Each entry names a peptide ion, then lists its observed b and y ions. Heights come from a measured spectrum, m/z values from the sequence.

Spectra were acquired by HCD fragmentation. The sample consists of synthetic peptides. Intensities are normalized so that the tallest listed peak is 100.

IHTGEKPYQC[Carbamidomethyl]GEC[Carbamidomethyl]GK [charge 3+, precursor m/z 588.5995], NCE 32
251.150 82 b2
352.198 8 b3
364.165 17 y3
549.721 22 y9 2+
550.229 12 y5
613.768 11 y10 2+
706.800 22 y12 2+
710.260 20 y6
757.324 100 y13 2+
1098.434 38 y9

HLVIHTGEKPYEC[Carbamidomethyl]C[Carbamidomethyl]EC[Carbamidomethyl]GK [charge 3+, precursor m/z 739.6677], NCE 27
147.113 5 y1
251.150 46 b2
350.219 16 b3
444.240 5 b8 2+
508.288 42 b9 2+
601.717 26 y9 2+
809.321 20 y13 2+
877.850 28 y14 2+
934.392 38 y15 2+
983.926 100 y16 2+
1015.568 5 b9
1040.469 22 y17 2+
1202.427 42 y9

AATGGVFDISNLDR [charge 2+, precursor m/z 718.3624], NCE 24
143.081 6 b2
175.119 7 y1
244.129 13 b3
290.146 6 y2
301.151 5 b4
358.172 10 b5
403.230 4 y3
457.241 23 b6
490.246 4 y8 2+
517.273 10 y4
568.291 7 y10 2+
604.305 35 y5
604.309 35 b7
647.325 35 y12 2+
682.844 7 y13 2+
717.389 20 y6
719.336 12 b8
832.416 43 y7
832.420 43 b9
979.484 100 y8
1078.553 17 y9
1135.574 19 y10
1192.596 22 y11
1293.643 7 y12

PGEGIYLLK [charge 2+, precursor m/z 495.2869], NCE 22
147.113 53 y1
155.081 33 b2
260.197 24 y2
284.124 37 b3
341.146 14 b4
373.281 11 y3
454.230 23 b5
536.344 20 y4
706.450 43 y6
730.377 30 b7
835.492 56 y7
843.461 36 b8
892.514 100 y8

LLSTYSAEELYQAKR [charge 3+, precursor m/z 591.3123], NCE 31
175.119 19 y1
227.175 39 b2
303.214 8 y2
314.207 4 b3
333.190 2 y5 2+
374.251 15 y3
389.732 1 y6 2+
454.253 2 y7 2+
502.310 23 y4
518.775 8 y8 2+
554.293 14 y9 2+
597.809 36 y10 2+
665.373 49 y5
679.341 48 y11 2+
729.865 18 y12 2+
773.381 100 y13 2+
778.457 29 y6
829.923 14 y14 2+
907.500 38 y7
1036.542 39 y8
1107.579 36 y9
1194.611 41 y10
1357.675 9 y11

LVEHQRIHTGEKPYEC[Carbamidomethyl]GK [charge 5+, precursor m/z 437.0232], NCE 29
147.113 13 y1
204.134 11 y2
213.160 16 b2
240.134 11 b4 2+
338.526 3 b8 3+
364.165 32 y3
377.165 88 y6 2+
382.214 7 b6 2+
434.230 5 b11 3+
435.868 8 y11 3+
438.756 2 b7 2+
441.213 10 y7 2+
479.261 4 b4
505.734 2 y8 2+
507.286 5 b8 2+
525.596 14 y13 3+
534.245 25 y9 2+
568.283 71 y14 3+
584.769 43 y10 2+
613.969 100 y15 3+
650.841 5 b11 2+
653.298 8 y11 2+
656.271 41 y5
656.983 32 y16 3+
709.840 3 y12 2+
753.324 70 y6
763.415 6 b13 2+
763.421 6 b6
787.891 3 y13 2+
851.920 4 y14 2+
876.505 2 b7
881.419 3 y7
1067.483 2 y9

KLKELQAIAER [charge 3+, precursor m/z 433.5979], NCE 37
175.119 89 y1
242.186 12 b2
244.645 1 y4 2+
250.166 1 b4 2+
304.162 13 y2
306.708 7 b5 2+
370.281 2 b3
375.199 100 y3
488.283 63 y4
499.324 4 b4
529.304 5 y9 2+
559.320 83 y5
612.408 5 b5
687.378 13 y6
800.462 9 y7
811.504 4 b7
929.505 12 y8

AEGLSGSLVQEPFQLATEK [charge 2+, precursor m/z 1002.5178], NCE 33
147.113 10 y1
201.087 27 b2
258.108 83 b3
276.155 5 y2
371.193 12 b4
377.203 23 y3
448.240 33 y4
458.225 6 b5
561.324 23 y5
602.278 11 b7
689.383 12 y6
715.362 12 b8
814.430 11 b9
836.451 5 y7
933.504 100 y8
942.489 3 b10
1062.547 28 y9
1190.605 35 y10
1289.674 35 y11
1402.758 13 y12
1489.790 8 y13
1546.811 14 y14
1633.843 11 y15

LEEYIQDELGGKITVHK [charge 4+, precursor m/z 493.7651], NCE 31
147.113 33 y1
243.134 74 b2
284.172 31 y2
372.177 85 b3
383.240 9 y3
391.748 3 y7 2+
420.259 67 y8 2+
476.801 54 y9 2+
484.288 20 y4
535.240 80 b4
541.322 23 y10 2+
597.372 20 y5
598.835 100 y11 2+
620.323 19 y16 3+
648.324 30 b5
662.865 39 y12 2+
782.488 10 y7
839.510 30 y8
913.470 10 b16 2+
952.594 5 y9

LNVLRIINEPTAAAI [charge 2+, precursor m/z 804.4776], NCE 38
132.102 19 y1
203.139 25 y2
228.134 60 b2
274.176 3 y3
327.203 21 b3
345.213 1 y4
411.782 1 b7 2+
440.287 3 b4
468.803 6 b8 2+
533.324 17 b9 2+
543.314 6 y6
581.851 4 b10 2+
596.388 27 b5
632.375 3 b11 2+
667.893 2 b12 2+
703.412 1 b13 2+
709.472 21 b6
822.556 35 b7
936.599 36 b8
1065.641 100 b9
1162.694 1 b10
1168.668 2 y11
1263.742 5 b11
1281.753 2 y12
1334.779 5 b12
1380.821 1 y13
1405.816 4 b13
1476.853 2 b14

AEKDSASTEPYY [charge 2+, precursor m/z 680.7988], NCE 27
182.081 19 y1
201.087 5 b2
329.182 1 b3
345.145 23 y2
395.682 1 b8 2+
442.197 100 y3
444.209 5 b4
460.204 4 b9 2+
508.730 9 b10 2+
531.241 4 b5
571.240 3 y4
590.262 4 b11 2+
602.278 11 b6
645.280 1 y11 2+
672.288 2 y5
689.310 7 b7
759.320 1 y6
790.358 6 b8
830.357 2 y7
919.400 47 b9
1016.453 2 b10
1160.511 3 y10
1179.516 9 b11

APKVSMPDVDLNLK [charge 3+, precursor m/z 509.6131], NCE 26
147.113 3 y1
169.097 3 b2
242.150 1 b5 2+
260.197 3 y2
297.192 2 b3
301.679 1 y5 2+
307.670 4 b6 2+
351.213 4 y6 2+
356.197 1 b7 2+
374.240 5 y3
396.261 4 b4
413.710 10 b8 2+
457.253 100 y8 2+
463.244 1 b9 2+
483.293 15 b5
487.324 15 y4
520.758 1 b10 2+
522.773 2 y9 2+
602.351 50 y5
614.333 66 b6
679.871 5 y12 2+
701.419 31 y6
728.397 5 y13 2+
816.446 32 y7
826.413 23 b8
913.499 41 y8
1040.508 1 b10
1131.571 1 y10

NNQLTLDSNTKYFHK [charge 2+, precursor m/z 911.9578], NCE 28
147.113 21 y1
229.093 32 b2
284.172 36 y2
357.152 100 b3
431.240 28 y3
470.236 46 b4
571.283 18 b5
594.303 31 y4
684.367 11 b6
722.398 7 y5
733.886 15 y12 2+
797.915 24 y13 2+
799.394 11 b7
823.446 8 y6
838.905 28 b14 2+
854.936 20 y14 2+
937.489 8 y7
1024.521 56 y8
1139.548 56 y9
1252.632 53 y10
1353.680 96 y11
1392.675 11 b12
1466.764 43 y12
1539.744 16 b13

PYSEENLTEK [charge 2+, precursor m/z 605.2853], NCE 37
147.113 78 y1
261.123 39 b2
276.155 13 y2
377.203 49 y3
490.287 24 y4
604.330 30 y5
733.373 20 y6
949.447 100 y8
1112.511 30 y9